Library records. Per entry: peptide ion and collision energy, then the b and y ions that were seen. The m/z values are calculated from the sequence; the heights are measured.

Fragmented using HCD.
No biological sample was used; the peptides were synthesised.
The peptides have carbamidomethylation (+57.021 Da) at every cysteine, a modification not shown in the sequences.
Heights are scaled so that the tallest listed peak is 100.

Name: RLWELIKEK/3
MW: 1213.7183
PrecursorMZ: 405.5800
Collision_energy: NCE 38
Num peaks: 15
147.113 24 y1
228.640 3 b3^2+
259.171 1 y4^2+
270.192 40 b2
276.155 34 y2
293.161 2 b4^2+
404.250 37 y3
456.272 57 b3
517.334 17 y4
585.314 100 b4
630.419 4 y5
698.398 16 b5
759.461 2 y6
811.482 4 b6
939.577 2 b7

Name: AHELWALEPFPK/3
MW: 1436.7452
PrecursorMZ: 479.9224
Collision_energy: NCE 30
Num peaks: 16
147.113 16 y1
209.103 13 b2
244.166 100 y2
244.647 14 y4^2+
319.158 8 b5^2+
338.146 26 b3
354.677 6 b6^2+
391.234 12 y3
451.230 30 b4
488.287 91 y4
617.329 24 y5
637.309 22 b5
708.346 73 b6
730.413 25 y6
801.451 11 y7
821.430 18 b7

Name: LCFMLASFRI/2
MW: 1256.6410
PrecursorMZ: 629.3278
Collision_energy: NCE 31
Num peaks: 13
132.102 5 y1
274.122 54 b2
288.203 1 y2
421.190 23 b3
435.271 2 y3
522.303 18 y4
552.231 4 b4
572.786 2 y9^2+
593.341 52 y5
706.425 43 y6
837.465 48 y7
984.534 100 y8
1144.564 9 y9

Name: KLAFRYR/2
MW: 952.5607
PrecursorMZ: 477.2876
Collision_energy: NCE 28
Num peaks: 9
175.119 100 y1
242.186 44 b2
313.223 9 b3
338.182 16 y2
356.698 22 y5^2+
413.240 52 y6^2+
641.352 12 y4
712.389 57 y5
779.456 31 b6

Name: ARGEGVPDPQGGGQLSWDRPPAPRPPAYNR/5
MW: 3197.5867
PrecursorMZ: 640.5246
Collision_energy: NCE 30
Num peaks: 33
175.119 4 y1
228.146 1 b2
285.653 1 b6^2+
334.180 1 b7^2+
359.188 1 y6^2+
391.693 1 b8^2+
414.210 3 b4
440.220 3 b9^2+
464.593 8 y12^3+
471.231 8 b5
504.249 1 b10^2+
532.760 2 b11^2+
561.270 1 b12^2+
564.962 2 y14^3+
570.299 73 b6
593.973 6 y15^3+
618.336 7 y11^2+
620.315 1 y5
631.667 4 y16^3+
667.352 1 b7
674.354 2 y17^3+
693.361 5 y18^3+
696.386 11 y12^2+
712.368 13 y19^3+
717.368 4 y6
720.019 1 b21^3+
731.375 100 y20^3+
774.061 22 y21^3+
782.379 69 b8
806.412 32 y22^3+
844.755 3 y23^3+
877.105 1 y24^3+
879.432 2 b9

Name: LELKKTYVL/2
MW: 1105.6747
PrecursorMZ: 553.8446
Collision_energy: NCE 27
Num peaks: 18
132.102 13 y1
231.170 22 y2
243.134 100 b2
356.218 8 b3
376.239 1 y6^2+
394.234 2 y3
432.781 48 y7^2+
438.763 5 b7^2+
488.297 76 b8^2+
497.303 36 y8^2+
612.408 6 b5
623.376 19 y5
713.456 6 b6
751.471 28 y6
864.555 56 y7
876.519 19 b7
975.587 17 b8
993.598 12 y8

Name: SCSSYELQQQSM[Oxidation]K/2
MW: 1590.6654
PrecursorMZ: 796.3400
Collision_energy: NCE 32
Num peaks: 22
147.113 10 y1
248.070 100 b2
294.148 15 y2
335.102 23 b3
381.180 46 y3
422.134 7 b4
439.724 1 y7^2+
509.239 28 y4
585.197 4 b5
585.777 2 y9^2+
637.297 36 y5
714.240 6 b6
765.356 40 y6
827.324 5 b7
878.440 49 y7
955.383 2 b8
1007.483 46 y8
1083.441 2 b9
1170.546 25 y9
1211.500 1 b10
1257.578 20 y10
1344.610 35 y11

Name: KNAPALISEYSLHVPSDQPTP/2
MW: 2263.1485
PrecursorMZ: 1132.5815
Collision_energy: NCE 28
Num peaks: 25
116.071 5 y1
243.145 5 b2
314.182 37 b3
442.230 16 y4
595.356 14 b6
708.440 23 b7
712.880 9 b13^2+
741.341 100 y7
762.414 13 b14^2+
795.472 7 b8
840.410 20 y8
911.970 14 b17^2+
924.515 10 b9
975.994 54 y18^2+
976.000 54 b18^2+
977.469 14 y9
1024.526 10 b19^2+
1068.534 5 y20^2+
1075.050 44 b20^2+
1087.578 8 b10
1177.585 11 y11
1287.694 6 b12
1340.648 9 y12
1424.753 10 b13
1523.822 34 b14